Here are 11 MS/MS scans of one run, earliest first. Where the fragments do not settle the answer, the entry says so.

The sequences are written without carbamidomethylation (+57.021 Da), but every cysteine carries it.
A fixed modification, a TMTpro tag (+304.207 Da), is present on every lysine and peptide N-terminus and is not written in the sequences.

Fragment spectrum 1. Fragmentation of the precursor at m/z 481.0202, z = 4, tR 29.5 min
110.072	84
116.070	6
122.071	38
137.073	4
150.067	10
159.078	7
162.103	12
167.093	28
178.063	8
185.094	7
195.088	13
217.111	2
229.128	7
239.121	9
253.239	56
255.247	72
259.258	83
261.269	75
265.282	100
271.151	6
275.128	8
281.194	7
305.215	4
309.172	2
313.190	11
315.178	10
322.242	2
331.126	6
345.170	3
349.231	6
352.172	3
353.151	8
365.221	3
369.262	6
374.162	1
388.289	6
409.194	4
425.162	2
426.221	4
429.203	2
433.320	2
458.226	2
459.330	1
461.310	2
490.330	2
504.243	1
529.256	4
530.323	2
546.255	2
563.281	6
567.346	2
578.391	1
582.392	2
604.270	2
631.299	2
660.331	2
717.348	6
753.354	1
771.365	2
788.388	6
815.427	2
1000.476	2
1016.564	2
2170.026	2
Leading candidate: KPSPDAGPHGHGR (95%)
Mods: only the fixed ones; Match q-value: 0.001
Fragment annotation:
110.072 immonium H
305.215 intact tag
352.172 y3-17
369.262 b1(2+)
409.194 y4-17
426.221 y4
461.310 b3(2+)
546.255 y5-17
563.281 y5
567.346 b5(2+)
660.331 y6
717.348 y7
771.365 y8-17
788.388 y8
1000.476 y10

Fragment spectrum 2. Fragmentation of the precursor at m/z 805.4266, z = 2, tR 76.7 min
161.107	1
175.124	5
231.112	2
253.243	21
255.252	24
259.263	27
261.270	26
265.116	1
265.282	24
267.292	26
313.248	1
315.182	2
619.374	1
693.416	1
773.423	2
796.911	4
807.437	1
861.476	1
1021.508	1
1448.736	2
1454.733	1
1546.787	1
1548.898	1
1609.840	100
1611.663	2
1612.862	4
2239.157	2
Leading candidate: QVSNQCMALVR (80%); another sequence or form (20%)
Fragment annotation:
619.374 b3
796.911 p-17(2+)
861.476 b5
1021.508 b6
1609.840 p

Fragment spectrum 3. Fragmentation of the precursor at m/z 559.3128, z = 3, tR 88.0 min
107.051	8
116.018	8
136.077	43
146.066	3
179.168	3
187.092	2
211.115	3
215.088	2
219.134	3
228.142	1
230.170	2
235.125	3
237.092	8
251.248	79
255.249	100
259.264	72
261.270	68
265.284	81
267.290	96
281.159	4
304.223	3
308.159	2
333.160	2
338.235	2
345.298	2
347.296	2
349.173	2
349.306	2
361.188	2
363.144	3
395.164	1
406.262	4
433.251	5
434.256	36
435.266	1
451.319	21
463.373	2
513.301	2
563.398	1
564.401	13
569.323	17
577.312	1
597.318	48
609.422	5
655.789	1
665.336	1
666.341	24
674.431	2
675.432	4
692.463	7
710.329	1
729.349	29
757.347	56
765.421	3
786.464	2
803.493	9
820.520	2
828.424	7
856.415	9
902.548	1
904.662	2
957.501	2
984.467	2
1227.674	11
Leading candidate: EYCVQQLK (99%)
Mods: only the fixed ones; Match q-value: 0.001
Fragment annotation:
136.077 immonium Y
406.262 a1
434.256 b1
451.319 y1
564.401 y2
569.323 a2
597.318 b2
675.432 y3-17
692.463 y3
729.349 a3
757.347 b3
803.493 y4-17
820.520 y4
828.424 a4
856.415 b4
984.467 b5

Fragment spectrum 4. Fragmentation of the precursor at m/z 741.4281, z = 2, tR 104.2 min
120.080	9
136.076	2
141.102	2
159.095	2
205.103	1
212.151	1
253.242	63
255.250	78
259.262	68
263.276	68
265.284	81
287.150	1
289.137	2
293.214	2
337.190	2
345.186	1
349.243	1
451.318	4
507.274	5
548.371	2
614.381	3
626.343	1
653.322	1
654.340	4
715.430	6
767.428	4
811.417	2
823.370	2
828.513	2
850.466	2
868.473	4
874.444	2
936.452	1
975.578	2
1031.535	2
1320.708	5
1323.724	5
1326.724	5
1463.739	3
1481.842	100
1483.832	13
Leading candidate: SDFLTYK (70%); another sequence or form (30%)
Fragment annotation:
120.080 immonium F
136.076 immonium Y
451.318 y1
507.274 b2
614.381 y2
626.343 a3
654.340 b3
715.430 y3
767.428 b4
828.513 y4
850.466 b5-18
868.473 b5
975.578 y5
1031.535 b6
1481.842 p

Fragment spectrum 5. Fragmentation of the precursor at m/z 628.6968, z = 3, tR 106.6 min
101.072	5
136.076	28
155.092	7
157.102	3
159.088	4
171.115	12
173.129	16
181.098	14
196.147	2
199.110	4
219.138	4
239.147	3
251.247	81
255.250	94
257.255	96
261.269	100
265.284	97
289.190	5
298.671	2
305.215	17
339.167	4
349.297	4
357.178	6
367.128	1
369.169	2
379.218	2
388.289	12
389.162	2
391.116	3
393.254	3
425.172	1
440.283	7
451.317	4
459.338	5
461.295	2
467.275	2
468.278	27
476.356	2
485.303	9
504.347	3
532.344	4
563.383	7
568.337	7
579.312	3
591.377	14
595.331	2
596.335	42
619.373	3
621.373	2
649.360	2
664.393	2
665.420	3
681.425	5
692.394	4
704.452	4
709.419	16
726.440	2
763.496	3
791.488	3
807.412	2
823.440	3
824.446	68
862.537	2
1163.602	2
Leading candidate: YQLDPTASIS(-18.01)AK (80%); another sequence or form (20%)
Fragment annotation:
101.072 immonium Q
136.076 immonium Y
305.215 intact tag
357.178 internal-QLD
440.283 a1
451.317 y1
468.278 b1
504.347 y2-18
568.337 a2
579.312 b2-17
591.377 y3
596.335 b2
681.425 a3
692.394 b3-17
704.452 y4
709.419 b3
791.488 y5
807.412 b4-17
824.446 b4
862.537 y6
1163.602 b8-17

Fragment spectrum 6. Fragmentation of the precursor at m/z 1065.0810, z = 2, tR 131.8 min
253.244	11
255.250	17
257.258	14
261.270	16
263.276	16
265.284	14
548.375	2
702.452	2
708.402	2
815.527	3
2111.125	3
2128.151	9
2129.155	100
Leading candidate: AAAALINFTEDCPK (90%)
Mods: only the fixed ones; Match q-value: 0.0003
Fragment annotation:
548.375 y2
702.452 b5
708.402 y3
815.527 b6
2129.155 p

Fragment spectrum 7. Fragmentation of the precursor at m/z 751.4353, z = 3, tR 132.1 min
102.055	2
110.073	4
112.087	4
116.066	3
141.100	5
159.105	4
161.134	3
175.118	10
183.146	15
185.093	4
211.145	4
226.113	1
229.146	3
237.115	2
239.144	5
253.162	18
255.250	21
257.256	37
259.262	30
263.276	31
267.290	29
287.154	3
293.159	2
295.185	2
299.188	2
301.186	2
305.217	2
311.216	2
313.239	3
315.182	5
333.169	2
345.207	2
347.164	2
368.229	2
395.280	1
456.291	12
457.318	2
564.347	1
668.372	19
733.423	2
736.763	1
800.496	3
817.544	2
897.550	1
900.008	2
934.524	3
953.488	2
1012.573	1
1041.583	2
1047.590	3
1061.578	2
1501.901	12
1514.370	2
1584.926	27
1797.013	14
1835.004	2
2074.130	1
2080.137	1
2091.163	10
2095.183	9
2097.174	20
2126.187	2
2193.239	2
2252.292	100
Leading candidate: IGSVRPLVTELDPDAPIR (65%); another sequence or form (35%)
Fragment annotation:
102.055 immonium E
112.087 immonium R-17
175.118 y1
368.229 y3-17
456.291 y4
668.372 y6
800.496 b5-17
897.550 b6-17
934.524 b15(2+)
1584.926 b12
1797.013 b14
1835.004 y17
2252.292 p

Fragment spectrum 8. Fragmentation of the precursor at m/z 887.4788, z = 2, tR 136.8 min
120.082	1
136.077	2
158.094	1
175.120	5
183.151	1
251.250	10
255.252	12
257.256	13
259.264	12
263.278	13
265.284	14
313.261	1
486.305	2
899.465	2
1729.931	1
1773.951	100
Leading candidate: CYSAIIFETPLR (90%)
Mods: only the fixed ones; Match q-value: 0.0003
Fragment annotation:
120.082 immonium F
136.077 immonium Y
158.094 y1-17
175.120 y1
486.305 y4
899.465 b5
1773.951 p

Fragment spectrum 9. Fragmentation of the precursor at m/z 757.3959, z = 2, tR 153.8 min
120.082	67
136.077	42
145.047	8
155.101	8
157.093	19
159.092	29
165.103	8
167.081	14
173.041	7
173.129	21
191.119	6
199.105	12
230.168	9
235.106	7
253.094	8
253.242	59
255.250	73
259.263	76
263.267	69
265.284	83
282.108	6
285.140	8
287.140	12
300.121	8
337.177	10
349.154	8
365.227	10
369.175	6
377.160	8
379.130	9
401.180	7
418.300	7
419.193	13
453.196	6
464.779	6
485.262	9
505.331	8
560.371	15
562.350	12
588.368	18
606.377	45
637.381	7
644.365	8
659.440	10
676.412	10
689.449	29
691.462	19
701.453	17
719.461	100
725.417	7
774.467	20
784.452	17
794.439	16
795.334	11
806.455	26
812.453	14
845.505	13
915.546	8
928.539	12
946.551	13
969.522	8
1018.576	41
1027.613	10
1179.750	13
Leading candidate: LSTLPSDFCGL (99%)
Mods: only the fixed ones; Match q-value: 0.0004
Fragment annotation:
120.082 immonium F
282.108 internal-PSD-18
300.121 internal-PSD
349.154 y3
418.300 b1
505.331 b2
588.368 b3-18
606.377 b3
701.453 b4-18
719.461 b4
795.334 y7
1018.576 b7

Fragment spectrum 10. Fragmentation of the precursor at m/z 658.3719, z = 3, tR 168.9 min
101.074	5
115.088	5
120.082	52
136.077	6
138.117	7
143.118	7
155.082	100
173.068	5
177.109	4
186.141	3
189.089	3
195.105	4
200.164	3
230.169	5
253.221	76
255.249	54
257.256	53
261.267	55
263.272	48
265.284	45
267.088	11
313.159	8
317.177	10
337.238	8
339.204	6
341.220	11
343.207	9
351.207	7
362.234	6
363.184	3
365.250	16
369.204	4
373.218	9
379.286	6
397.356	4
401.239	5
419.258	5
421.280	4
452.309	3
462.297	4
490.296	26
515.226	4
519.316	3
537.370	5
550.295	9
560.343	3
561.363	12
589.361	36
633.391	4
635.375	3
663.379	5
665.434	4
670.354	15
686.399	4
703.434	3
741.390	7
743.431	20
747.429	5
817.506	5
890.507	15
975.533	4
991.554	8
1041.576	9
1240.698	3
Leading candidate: GQVPGFTPGLAILQVGD (55%); another sequence or form (45%)
Fragment annotation:
120.082 immonium F
339.204 internal-PGLA
341.220 internal-LQV
362.234 b1
462.297 a2
490.296 b2
561.363 a3
589.361 b3
743.431 b5
890.507 b6
991.554 b7
1240.698 b10-18

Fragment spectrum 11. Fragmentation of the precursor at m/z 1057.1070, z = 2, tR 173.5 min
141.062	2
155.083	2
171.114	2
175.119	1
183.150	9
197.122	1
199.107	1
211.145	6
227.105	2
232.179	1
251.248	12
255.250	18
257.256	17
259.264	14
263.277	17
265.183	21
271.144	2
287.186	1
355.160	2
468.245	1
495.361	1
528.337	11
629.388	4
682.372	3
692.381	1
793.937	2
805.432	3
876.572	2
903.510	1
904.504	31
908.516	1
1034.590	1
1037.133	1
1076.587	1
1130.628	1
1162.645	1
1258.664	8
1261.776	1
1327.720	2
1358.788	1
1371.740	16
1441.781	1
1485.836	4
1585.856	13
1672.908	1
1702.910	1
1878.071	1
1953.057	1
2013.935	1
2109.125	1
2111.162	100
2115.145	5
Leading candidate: SLNADVPEQLITPLVSL (85%); another sequence or form (15%)
Mods: only the fixed ones; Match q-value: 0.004
Fragment annotation:
355.160 internal-PEQ
468.245 internal-PEQL
528.337 y5
629.388 y6
682.372 internal-PEQLIT
805.432 b5
904.504 b6
1258.664 b9
1371.740 b10
1585.856 b12
1878.071 b15-17

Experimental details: Species: Cricetulus griseus. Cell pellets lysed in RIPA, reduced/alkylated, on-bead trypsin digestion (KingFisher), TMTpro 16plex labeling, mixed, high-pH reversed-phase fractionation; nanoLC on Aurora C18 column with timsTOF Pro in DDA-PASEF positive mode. Conditions of this sample: run type: fraction series; strain: CHO-K1 GS; material: cells; extract: tryptic peptides, high pH reversed-phase fraction; fraction: fraction 3. The proteins were cleaved with trypsin. Spectrometer: timsTOF Pro.